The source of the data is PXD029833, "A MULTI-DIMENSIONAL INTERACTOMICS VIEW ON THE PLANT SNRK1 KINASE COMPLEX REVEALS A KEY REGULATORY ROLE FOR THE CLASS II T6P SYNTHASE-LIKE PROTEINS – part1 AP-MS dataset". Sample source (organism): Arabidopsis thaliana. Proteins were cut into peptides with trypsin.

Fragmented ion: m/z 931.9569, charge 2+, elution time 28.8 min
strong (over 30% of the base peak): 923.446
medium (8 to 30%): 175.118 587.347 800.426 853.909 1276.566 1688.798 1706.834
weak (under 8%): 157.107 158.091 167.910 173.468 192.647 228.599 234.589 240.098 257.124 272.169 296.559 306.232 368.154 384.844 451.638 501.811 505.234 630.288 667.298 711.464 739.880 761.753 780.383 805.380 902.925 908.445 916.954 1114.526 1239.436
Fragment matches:
157.107,y1-H2O
158.091,y1-NH3
175.118,y1
587.347,y5
667.298,b13 2+
780.383,b15 2+
805.380,y15 2+
853.909,y16 2+
923.446,b9
1276.566,b12
1688.798,b16
Peptide candidates:
  RPPSSHSSSSHEGLIER	low, 45%
  RPPSSHSSSSHEGLLER	low, 45%